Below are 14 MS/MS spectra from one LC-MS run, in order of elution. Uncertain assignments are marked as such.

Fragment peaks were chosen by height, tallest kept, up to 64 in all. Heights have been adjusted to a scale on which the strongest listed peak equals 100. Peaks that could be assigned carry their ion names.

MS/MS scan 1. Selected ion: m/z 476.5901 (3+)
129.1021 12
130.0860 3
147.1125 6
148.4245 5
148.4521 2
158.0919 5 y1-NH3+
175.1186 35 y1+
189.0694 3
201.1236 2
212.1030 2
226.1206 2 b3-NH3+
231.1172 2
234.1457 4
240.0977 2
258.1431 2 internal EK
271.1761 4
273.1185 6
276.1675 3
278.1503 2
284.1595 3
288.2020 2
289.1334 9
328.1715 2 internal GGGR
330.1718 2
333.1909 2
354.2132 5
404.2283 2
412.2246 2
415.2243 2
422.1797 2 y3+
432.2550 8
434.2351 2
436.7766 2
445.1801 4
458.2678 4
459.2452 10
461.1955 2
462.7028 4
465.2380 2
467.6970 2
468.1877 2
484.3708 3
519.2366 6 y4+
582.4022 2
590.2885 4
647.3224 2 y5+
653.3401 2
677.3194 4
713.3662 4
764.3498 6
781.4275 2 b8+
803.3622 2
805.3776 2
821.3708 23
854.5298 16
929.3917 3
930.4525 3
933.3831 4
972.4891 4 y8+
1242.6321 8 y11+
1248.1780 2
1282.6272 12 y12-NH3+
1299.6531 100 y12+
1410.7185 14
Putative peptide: KGGGRPVEKPC[+57.0215]SR (probable, 95%)
Mass error: +1.5 ppm
Backbone bonds with an ion: 7 of 12
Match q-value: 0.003
Likely interfering peptide: MGSSDAAGTR (2+, m/z 476.71): b2+ 189.0694, y2+ 276.1675, y6+ 590.2885, y7+ 677.3194, y8+ 764.3498, y9+ 821.3708

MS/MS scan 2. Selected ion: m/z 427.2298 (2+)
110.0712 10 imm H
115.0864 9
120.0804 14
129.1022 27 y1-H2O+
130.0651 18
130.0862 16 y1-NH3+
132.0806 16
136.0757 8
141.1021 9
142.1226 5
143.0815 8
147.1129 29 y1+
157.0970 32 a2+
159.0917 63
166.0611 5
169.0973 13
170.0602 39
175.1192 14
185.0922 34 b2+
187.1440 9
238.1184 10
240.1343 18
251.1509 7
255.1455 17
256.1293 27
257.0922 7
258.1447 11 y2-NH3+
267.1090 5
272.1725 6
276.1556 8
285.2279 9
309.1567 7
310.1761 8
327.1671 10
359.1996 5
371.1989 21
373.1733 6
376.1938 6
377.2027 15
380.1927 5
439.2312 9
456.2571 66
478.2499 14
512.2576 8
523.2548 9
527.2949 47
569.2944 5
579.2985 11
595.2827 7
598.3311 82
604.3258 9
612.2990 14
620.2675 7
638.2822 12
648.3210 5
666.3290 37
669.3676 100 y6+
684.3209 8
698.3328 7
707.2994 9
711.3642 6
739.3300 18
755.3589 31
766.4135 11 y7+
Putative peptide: SPSLHGQK (uncertain, 60%) or another sequence or form (uncertain, 40%)

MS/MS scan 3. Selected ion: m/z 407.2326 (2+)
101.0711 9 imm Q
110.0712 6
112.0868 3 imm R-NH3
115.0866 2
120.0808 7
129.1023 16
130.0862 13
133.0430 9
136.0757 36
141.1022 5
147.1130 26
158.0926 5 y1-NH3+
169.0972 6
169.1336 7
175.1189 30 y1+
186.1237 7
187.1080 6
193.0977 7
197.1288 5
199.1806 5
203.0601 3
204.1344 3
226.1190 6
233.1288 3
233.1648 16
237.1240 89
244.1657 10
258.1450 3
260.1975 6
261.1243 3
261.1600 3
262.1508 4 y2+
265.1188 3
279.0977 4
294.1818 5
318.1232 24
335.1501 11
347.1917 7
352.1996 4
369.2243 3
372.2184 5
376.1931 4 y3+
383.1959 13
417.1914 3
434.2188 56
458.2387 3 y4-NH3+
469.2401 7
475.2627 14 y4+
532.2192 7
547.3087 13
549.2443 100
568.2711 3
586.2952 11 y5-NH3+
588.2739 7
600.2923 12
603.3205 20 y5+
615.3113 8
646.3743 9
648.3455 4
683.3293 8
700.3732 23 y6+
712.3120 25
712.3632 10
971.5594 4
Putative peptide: LPQVNSR (probable, 90%)
Mass error: +0.2 ppm
Backbone bonds with an ion: 6 of 6
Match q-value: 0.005

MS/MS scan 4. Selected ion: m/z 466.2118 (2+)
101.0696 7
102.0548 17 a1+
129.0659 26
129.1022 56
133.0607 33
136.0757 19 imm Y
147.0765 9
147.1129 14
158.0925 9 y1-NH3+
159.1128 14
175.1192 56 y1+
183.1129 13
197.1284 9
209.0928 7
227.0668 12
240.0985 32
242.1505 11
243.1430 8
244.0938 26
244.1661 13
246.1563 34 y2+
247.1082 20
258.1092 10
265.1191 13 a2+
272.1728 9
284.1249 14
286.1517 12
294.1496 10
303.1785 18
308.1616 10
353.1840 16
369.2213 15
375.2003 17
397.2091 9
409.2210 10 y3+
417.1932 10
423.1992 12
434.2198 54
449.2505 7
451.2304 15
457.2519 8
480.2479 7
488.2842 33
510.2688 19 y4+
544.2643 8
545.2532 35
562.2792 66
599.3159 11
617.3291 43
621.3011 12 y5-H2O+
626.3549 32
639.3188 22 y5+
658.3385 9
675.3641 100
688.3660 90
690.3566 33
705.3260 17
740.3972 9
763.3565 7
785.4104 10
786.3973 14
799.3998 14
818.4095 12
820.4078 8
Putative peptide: EYETYAR (probable, 90%)
Mass error: +0.8 ppm
Backbone bonds with an ion: 5 of 6
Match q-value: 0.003

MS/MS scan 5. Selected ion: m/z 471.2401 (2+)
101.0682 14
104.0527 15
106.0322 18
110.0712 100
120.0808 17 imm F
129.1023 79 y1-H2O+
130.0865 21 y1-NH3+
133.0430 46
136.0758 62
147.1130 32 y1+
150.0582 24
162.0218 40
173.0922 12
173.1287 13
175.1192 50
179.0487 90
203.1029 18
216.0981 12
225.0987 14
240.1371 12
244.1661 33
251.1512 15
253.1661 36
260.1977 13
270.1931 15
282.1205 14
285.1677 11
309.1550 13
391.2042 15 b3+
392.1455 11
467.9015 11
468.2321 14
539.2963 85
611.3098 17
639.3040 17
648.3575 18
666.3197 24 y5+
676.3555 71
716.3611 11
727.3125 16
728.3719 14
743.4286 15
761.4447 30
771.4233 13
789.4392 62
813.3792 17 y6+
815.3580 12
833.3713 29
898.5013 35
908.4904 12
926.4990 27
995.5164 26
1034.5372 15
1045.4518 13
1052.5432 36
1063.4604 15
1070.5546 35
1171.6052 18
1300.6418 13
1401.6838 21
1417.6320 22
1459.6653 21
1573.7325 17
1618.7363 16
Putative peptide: KFDEFQK (uncertain, 50%) or another sequence or form (uncertain, 50%)

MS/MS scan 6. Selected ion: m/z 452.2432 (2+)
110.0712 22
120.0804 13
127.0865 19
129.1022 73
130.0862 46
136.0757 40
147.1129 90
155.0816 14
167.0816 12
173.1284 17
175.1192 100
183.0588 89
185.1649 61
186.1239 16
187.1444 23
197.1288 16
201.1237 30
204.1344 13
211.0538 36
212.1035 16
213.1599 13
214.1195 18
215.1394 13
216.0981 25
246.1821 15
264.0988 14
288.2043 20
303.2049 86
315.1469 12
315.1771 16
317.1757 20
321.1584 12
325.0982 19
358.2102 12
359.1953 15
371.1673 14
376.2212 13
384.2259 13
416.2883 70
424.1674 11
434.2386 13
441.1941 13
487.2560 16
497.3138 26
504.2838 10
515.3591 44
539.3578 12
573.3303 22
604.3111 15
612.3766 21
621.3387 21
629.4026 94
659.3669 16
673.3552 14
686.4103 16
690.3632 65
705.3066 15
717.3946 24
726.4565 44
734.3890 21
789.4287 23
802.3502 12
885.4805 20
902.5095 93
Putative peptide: no confident match

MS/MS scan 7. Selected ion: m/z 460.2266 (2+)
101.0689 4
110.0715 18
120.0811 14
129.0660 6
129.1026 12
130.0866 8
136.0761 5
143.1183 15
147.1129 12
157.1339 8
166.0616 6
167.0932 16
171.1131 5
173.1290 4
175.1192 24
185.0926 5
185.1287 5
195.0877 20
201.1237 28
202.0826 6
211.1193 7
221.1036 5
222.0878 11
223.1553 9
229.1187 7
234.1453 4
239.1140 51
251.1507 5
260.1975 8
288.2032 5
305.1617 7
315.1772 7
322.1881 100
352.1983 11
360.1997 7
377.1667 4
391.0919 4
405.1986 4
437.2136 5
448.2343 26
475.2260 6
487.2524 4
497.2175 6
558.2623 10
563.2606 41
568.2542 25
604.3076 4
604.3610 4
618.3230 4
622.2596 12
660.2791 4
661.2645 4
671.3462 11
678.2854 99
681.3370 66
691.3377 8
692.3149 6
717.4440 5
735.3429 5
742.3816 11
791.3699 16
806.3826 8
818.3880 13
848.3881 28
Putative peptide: unidentified

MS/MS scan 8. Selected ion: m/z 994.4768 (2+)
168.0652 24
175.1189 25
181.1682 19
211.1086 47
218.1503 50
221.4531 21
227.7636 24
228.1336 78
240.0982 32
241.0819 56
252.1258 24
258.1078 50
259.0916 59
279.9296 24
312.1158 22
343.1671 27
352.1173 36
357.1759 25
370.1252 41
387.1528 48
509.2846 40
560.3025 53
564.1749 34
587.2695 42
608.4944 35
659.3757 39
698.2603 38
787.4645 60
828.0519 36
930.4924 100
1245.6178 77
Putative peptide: not identified

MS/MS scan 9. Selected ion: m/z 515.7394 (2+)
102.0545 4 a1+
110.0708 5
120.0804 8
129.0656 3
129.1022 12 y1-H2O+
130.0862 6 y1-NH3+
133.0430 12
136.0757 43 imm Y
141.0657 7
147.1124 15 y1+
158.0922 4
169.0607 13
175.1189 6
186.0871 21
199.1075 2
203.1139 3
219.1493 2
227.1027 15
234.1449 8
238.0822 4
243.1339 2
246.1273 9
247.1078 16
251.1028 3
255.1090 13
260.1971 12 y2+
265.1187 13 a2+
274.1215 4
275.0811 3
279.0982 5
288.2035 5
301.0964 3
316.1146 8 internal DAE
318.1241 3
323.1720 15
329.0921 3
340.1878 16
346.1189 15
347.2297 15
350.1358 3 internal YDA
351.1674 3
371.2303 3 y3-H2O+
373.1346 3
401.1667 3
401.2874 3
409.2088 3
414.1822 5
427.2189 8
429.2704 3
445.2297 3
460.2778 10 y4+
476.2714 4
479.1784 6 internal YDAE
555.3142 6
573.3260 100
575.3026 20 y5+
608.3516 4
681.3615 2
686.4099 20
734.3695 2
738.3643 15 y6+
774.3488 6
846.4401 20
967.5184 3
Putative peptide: EYYDAEIK (probable, 90%)
Mass error: -1.2 ppm
Backbone bonds with an ion: 5 of 7
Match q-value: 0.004
Likely interfering peptide: ANC[+57.0215]IPELSK (2+, m/z 516.26): b2+ 186.0871, y2+ 234.1449, b3+ 346.1189, y3+ 347.2297, y4+ 476.2714, y5+ 573.3260, y6+ 686.4099, y7+ 846.4401

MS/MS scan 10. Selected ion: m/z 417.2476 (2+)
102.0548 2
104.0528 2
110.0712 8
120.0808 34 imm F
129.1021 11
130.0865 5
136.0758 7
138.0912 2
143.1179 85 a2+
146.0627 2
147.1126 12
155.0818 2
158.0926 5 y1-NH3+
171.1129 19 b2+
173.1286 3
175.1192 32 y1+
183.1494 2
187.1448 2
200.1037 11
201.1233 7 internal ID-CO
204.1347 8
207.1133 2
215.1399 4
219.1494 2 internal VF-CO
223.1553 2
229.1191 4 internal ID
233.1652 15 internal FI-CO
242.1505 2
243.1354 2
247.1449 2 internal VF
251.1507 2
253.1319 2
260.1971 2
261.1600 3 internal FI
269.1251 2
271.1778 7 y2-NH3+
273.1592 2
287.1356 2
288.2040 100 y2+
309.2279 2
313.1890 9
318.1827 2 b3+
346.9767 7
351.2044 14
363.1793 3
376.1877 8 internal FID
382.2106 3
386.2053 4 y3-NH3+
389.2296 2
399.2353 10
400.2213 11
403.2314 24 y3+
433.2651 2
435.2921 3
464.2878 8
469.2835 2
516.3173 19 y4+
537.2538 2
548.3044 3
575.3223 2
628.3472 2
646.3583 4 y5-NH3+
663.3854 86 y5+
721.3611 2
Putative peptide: AVFIDLR (favoured, 80%) or another sequence or form (outside chance, 20%)

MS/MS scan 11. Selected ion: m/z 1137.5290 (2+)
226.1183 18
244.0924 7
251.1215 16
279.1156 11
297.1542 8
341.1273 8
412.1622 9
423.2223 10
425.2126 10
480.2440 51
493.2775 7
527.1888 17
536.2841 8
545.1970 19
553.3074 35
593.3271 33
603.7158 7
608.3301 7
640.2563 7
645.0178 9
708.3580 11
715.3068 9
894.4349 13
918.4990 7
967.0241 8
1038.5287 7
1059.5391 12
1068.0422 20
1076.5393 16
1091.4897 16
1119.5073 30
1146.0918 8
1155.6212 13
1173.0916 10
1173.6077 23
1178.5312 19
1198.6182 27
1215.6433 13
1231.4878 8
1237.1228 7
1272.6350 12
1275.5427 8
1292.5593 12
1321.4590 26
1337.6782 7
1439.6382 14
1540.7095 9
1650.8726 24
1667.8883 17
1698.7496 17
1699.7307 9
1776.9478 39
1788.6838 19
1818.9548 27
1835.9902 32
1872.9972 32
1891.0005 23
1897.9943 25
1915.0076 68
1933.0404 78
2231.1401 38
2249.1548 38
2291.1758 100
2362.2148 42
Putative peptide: not identified

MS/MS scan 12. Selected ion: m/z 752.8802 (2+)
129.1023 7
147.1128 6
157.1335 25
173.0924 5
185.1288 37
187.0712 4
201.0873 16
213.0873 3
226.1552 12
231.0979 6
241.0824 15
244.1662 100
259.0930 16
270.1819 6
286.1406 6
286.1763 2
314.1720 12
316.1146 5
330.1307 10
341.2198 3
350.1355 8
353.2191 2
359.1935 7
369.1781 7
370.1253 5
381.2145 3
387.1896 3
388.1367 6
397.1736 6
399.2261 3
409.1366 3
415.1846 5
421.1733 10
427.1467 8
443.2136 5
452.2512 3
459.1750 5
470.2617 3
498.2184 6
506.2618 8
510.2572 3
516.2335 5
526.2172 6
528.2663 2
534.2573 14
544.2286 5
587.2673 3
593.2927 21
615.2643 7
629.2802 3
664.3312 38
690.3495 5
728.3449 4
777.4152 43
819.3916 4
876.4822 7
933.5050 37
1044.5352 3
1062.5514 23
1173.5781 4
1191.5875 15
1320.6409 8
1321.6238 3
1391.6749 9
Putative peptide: not identified

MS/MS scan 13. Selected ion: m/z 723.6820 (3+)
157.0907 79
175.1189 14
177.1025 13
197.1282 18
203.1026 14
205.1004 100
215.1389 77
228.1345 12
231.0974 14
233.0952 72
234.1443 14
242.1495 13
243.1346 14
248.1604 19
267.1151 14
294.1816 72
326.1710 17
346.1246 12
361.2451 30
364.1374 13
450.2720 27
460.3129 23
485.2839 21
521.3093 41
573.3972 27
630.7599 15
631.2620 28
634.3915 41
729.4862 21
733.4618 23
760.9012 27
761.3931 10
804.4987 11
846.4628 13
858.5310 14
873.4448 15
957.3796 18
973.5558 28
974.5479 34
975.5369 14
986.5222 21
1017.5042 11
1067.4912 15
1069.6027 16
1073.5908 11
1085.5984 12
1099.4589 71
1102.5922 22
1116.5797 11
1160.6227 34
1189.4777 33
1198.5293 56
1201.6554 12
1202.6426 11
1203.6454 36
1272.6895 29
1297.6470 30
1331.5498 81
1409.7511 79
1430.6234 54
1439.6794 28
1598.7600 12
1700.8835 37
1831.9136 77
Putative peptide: no peptide assigned

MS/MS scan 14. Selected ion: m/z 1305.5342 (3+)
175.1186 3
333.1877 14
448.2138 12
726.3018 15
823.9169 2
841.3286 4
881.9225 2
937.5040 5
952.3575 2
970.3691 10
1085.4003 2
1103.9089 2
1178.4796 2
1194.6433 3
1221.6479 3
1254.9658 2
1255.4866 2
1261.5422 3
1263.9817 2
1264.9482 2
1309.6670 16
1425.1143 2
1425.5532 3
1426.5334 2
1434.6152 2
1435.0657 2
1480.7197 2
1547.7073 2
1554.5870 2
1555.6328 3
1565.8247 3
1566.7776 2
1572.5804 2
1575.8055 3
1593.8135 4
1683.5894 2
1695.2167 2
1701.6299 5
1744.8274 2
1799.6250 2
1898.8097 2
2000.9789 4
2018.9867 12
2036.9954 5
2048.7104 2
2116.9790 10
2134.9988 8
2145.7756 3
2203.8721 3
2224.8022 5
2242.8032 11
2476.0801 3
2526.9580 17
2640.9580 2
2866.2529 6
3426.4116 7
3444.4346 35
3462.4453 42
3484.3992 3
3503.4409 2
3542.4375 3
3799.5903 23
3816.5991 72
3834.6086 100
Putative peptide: no confident match

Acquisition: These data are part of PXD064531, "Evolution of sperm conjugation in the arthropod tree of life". The sample: organism: Cuerna striata; material: spermatostyles (pooled from several males); extract: SDS-PAGE gel slice, in-gel tryptic digest; fraction: gel slice 2. Digested with trypsin. The experiment used Orbitrap Fusion Lumos as its mass spectrometer.